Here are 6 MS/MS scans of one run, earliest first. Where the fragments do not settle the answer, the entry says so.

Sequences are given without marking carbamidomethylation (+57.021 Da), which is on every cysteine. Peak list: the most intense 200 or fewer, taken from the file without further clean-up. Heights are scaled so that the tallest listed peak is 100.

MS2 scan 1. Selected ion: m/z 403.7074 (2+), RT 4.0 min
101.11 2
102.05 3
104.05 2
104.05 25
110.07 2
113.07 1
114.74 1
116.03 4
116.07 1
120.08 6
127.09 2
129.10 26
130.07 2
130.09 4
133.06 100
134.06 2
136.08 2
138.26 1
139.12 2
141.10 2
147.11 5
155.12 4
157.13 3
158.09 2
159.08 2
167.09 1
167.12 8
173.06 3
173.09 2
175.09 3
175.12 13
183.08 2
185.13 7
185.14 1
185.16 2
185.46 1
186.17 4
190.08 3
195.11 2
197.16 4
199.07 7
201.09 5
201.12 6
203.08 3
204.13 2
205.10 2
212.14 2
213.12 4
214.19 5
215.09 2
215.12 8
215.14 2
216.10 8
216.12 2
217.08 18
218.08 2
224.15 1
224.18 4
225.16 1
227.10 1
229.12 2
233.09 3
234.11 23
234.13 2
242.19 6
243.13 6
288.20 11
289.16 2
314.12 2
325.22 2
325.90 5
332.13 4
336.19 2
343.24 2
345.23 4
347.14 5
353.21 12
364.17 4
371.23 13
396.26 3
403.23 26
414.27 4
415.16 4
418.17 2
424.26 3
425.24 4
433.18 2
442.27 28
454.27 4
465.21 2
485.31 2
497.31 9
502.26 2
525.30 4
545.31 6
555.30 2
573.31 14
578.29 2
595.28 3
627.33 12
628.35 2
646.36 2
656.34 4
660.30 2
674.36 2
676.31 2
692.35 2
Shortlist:
1) VELTCGK (0.90)
Share of listed intensity explained: 11% | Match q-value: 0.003
Matched peaks: 147.11 [y1 +K], 204.13 [y2 +G], 364.17 [y3 +C], 465.21 [y4 +T], 578.29 [y5 +L], 229.12 [b2 +VE], 660.30 [b6], 129.10 [y1-H2O], 130.09 [y1-NH3], 347.14 [y3-NH3], 425.24 [b4-H2O], 201.12 [a2], 101.11 [K immonium], 102.05 [E immonium]

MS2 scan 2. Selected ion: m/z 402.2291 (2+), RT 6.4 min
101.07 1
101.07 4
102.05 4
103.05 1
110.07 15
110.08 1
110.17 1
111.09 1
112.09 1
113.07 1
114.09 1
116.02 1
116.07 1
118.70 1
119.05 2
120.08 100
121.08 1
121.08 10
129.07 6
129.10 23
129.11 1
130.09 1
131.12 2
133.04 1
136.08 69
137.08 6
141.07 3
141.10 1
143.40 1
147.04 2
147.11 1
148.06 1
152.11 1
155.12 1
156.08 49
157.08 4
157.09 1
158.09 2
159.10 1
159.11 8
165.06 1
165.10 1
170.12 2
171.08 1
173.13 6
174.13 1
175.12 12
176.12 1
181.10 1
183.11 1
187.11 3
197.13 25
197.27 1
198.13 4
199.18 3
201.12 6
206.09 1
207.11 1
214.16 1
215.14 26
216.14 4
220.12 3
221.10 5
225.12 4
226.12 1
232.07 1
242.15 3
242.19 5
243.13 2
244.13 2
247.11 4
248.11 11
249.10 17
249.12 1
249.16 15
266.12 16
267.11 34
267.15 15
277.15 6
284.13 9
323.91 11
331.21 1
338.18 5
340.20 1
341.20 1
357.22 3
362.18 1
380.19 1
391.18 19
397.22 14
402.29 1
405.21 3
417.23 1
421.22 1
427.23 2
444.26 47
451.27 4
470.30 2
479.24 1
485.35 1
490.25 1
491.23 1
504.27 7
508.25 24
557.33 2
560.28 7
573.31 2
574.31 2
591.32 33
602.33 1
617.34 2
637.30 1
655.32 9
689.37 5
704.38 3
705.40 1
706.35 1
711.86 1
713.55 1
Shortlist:
1) VSLIKDE (0.90)
Share of listed intensity explained: 6% | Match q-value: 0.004
Matched peaks: 148.06 [y1 +E], 391.18 [y3 +KD], 504.27 [y4 +I], 704.38 [y6 +SL], 187.11 [b2 +VS], 159.11 [a2], 102.05 [E immonium]

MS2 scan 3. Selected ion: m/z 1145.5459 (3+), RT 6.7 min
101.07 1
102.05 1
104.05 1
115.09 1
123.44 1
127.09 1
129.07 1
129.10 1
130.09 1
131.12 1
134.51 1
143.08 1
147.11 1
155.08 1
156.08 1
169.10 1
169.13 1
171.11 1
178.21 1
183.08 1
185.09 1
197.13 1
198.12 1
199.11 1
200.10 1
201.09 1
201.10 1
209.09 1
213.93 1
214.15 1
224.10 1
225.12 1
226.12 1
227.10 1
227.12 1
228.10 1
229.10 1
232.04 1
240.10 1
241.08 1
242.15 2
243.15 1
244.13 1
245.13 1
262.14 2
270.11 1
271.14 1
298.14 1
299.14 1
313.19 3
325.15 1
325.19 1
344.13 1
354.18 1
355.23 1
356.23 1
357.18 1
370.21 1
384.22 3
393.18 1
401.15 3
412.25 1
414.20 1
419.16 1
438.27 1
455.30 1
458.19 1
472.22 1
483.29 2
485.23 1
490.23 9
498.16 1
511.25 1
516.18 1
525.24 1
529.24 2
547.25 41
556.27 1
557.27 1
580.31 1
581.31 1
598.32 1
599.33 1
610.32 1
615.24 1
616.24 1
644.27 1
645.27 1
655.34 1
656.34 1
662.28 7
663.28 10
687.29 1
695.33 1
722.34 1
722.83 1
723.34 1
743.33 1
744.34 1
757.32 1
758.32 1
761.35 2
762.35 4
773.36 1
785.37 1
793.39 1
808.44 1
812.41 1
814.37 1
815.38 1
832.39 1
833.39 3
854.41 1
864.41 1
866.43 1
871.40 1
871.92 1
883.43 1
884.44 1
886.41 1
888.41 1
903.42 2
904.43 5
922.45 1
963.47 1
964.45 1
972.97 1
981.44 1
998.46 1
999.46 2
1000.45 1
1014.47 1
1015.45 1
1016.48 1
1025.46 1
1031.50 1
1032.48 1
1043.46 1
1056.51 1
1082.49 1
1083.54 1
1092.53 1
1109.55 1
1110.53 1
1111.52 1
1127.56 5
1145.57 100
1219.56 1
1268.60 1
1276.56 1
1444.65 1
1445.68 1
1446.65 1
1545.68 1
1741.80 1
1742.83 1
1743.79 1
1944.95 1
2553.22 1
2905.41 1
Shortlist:
1) AQEEAPQQPEAAAAVTTPVTPAGHGHPEANSNEK (0.60)
Matched peaks: 147.11 [y1 +K], 888.41 [y8], 1025.46 [y9 +H], 1082.49 [y10 +G], 1219.56 [y11 +H], 1276.56 [y12 +G], 1444.65 [y14 +PA], 722.83 [y14++], 1545.68 [y15 +T], 773.36 [y15++], 1741.80 [y17 +PV], 871.40 [y17++], 2553.22 [y26], 200.10 [b2 +AQ], 458.19 [b4 +EE], 129.10 [y1-H2O], 130.09 [y1-NH3], 814.37 [y16-NH3++], 963.47 [y19-H2O++], 1268.60 [y26-NH3++], 183.08 [b2-NH3], 101.07 [Q immonium], 102.05 [E immonium], 201.10 [b2 M+1]

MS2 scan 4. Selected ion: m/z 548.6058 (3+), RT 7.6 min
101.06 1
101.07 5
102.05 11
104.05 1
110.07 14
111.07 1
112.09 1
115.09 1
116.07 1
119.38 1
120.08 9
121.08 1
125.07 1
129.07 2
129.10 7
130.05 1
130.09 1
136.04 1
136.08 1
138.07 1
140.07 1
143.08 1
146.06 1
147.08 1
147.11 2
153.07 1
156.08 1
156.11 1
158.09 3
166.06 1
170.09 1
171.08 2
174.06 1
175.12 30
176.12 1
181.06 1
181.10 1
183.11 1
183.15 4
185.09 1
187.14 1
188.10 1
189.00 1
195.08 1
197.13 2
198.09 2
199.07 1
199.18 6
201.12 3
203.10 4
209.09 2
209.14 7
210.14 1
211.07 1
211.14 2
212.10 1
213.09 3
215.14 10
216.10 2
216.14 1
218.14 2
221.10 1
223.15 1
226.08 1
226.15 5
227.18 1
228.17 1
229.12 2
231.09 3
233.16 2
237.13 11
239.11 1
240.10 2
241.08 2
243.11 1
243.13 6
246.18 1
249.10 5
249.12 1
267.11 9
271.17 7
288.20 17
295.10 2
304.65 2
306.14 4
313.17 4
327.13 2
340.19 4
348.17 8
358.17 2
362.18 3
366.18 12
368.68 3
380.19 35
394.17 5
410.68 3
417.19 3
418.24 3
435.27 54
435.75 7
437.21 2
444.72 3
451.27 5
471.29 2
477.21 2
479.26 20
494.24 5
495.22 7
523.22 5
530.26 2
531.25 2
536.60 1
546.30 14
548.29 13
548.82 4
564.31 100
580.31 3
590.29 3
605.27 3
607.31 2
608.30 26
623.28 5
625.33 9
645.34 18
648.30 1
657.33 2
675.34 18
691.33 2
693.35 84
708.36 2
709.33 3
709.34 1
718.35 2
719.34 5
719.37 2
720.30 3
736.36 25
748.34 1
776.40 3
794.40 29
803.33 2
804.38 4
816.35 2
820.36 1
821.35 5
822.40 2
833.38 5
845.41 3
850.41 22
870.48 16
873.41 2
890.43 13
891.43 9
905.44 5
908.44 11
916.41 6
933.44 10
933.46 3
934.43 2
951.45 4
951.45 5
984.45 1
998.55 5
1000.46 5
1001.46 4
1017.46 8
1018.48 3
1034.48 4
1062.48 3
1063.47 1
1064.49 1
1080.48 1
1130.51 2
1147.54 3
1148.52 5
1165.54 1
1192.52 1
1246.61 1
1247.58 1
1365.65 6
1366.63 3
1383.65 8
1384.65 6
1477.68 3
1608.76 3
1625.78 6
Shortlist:
1) IEHVEQNTEEFLR (0.99)
Share of listed intensity explained: 69% | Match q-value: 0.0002
Matched peaks: 175.12 [y1 +R], 288.20 [y2 +L], 435.27 [y3 +F], 218.14 [y3++], 564.31 [y4 +E], 693.35 [y5 +E], 794.40 [y6 +T], 908.44 [y7 +N], 1165.54 [y9 +EQ], 243.13 [b2 +IE], 380.19 [b3 +H], 479.26 [b4 +V], 608.30 [b5 +E], 304.65 [b5++], 736.36 [b6 +Q], 368.68 [b6++], 850.41 [b7 +N], 951.45 [b8 +T], 1080.48 [b9 +E], 605.27 [b10++ +E], 158.09 [y1-NH3], 271.17 [y2-NH3], 418.24 [y3-NH3], 546.30 [y4-H2O], 675.34 [y5-H2O], 890.43 [y7-H2O], 1147.54 [y9-H2O], 1148.52 [y9-NH3], 1246.61 [y10-H2O], 1247.58 [y10-NH3], 362.18 [b3-H2O], 590.29 [b5-H2O], 718.35 [b6-H2O], 719.34 [b6-NH3], 833.38 [b7-NH3], 417.19 [b7-NH3++], 933.44 [b8-H2O], 1062.48 [b9-H2O], 1063.47 [b9-NH3], 1192.52 [b10-NH3], 215.14 [a2], 451.27 [a4], 580.31 [a5], 822.40 [prec++], 188.10 [NT-CO internal], 198.09 [NT-H2O internal], 201.12 [VE-CO internal], 209.14 [HV-CO internal], 216.10 [NT internal], 229.12 [VE internal], 237.13 [HV internal], 239.11 [EH-CO internal], 243.11 [QN internal], 249.10 [EH-H2O internal], 267.11 [EH internal], 348.17 [EHV-H2O internal], 366.18 [EHV internal], 494.24 [HVEQ internal], 495.22 [EHVE internal], 101.07 [Q immonium], 102.05 [E immonium], 110.07 [H immonium], 112.09 [R-NH3 immonium], 120.08 [F immonium], 111.07 [H immonium M+1], 121.08 [F immonium M+1], 176.12 [y1 M+1], 210.14 [HV-CO internal M+1], 216.14 [a2 M+1], 891.43 [y7-H2O M+1]

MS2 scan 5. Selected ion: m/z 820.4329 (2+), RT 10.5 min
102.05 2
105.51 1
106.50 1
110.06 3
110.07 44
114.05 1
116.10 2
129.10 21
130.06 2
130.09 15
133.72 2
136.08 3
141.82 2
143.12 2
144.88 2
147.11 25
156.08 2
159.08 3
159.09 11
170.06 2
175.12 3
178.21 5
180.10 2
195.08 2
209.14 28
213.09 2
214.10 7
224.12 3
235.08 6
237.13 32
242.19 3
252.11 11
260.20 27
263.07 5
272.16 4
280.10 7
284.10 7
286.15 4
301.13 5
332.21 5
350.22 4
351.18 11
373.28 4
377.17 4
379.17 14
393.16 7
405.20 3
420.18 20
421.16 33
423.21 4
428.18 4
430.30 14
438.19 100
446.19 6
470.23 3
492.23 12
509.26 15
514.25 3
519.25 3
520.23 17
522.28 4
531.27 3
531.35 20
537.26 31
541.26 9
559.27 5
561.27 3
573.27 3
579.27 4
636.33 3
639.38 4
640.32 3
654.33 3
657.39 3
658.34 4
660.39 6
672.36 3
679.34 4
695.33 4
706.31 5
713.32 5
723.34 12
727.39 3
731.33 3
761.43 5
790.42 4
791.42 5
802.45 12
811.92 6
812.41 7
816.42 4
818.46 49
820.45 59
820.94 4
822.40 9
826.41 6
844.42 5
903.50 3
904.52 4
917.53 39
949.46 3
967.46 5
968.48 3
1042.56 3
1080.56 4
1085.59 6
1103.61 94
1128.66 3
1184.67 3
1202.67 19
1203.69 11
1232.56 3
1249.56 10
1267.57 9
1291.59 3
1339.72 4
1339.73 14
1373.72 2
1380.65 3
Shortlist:
1) WNHVWVGTETGILK (0.99)
Share of listed intensity explained: 70% | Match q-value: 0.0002
Matched peaks: 147.11 [y1 +K], 260.20 [y2 +L], 373.28 [y3 +I], 430.30 [y4 +G], 531.35 [y5 +T], 660.39 [y6 +E], 761.43 [y7 +T], 818.46 [y8 +G], 917.53 [y9 +V], 1103.61 [y10 +W], 1202.67 [y11 +V], 1339.73 [y12 +H], 727.39 [y13++ +N], 301.13 [b2 +WN], 438.19 [b3 +H], 537.26 [b4 +V], 723.34 [b5 +W], 822.40 [b6 +V], 1267.57 [b11], 1380.65 [b12 +I], 129.10 [y1-H2O], 130.09 [y1-NH3], 242.19 [y2-H2O], 1085.59 [y10-H2O], 1184.67 [y11-H2O], 284.10 [b2-NH3], 420.18 [b3-H2O], 421.16 [b3-NH3], 519.25 [b4-H2O], 520.23 [b4-NH3], 706.31 [b5-NH3], 1249.56 [b11-H2O], 509.26 [a4], 811.92 [prec-NH3++], 159.08 [GT internal], 209.14 [HV-CO internal], 237.13 [HV internal], 252.11 [NH internal], 272.16 [TGI internal], 286.15 [VW internal], 351.18 [NHV internal], 423.21 [HVW internal], 522.28 [HVWV internal], 102.05 [E immonium], 110.07 [H immonium], 159.09 [W immonium], 812.41 [prec-NH3++ M+1]

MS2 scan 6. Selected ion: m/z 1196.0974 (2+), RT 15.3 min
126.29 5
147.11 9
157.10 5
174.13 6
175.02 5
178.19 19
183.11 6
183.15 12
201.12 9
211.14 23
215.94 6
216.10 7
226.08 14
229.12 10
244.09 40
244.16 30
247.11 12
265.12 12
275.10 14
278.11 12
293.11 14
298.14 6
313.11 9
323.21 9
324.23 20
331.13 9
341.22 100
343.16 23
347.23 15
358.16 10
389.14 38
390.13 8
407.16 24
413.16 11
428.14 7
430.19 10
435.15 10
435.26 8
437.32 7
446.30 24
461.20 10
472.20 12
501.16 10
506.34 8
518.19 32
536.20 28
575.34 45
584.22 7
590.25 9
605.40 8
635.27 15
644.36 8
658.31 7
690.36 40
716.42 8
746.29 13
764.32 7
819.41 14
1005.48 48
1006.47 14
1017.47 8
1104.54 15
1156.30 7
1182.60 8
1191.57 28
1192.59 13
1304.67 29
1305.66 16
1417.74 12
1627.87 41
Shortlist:
1) EYNEVEPIILSVGEEDEVSIK (0.99)
Share of listed intensity explained: 65% | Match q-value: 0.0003
Matched peaks: 147.11 [y1 +K], 347.23 [y3 +SI], 446.30 [y4 +V], 575.34 [y5 +E], 690.36 [y6 +D], 819.41 [y7 +E], 1005.48 [y9 +GE], 1104.54 [y10 +V], 1191.57 [y11 +S], 1304.67 [y12 +L], 1417.74 [y13 +I], 1627.87 [y15 +PI], 293.11 [b2 +EY], 407.16 [b3 +N], 536.20 [b4 +E], 635.27 [b5 +V], 764.32 [b6 +E], 275.10 [b2-H2O], 389.14 [b3-H2O], 390.13 [b3-NH3], 518.19 [b4-H2O], 746.29 [b6-H2O], 1182.60 [b10-H2O], 265.12 [a2], 157.10 [VG internal], 183.11 [LS-H2O internal], 183.15 [PI-CO internal], 201.12 [LS internal], 211.14 [PI internal], 216.10 [NE-CO internal], 226.08 [NE-H2O internal], 229.12 [EV internal], 244.09 [NE internal], 278.11 [YN internal], 324.23 [PII internal], 343.16 [NEV internal], 358.16 [EVE internal], 472.20 [NEVE internal]

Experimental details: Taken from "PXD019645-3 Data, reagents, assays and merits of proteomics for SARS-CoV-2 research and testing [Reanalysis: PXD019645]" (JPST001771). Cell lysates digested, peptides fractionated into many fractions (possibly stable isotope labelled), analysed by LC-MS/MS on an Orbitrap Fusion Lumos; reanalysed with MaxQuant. Sample details: material: cells. Digestion of the proteins employed trypsin. Acquired on Orbitrap Fusion Lumos.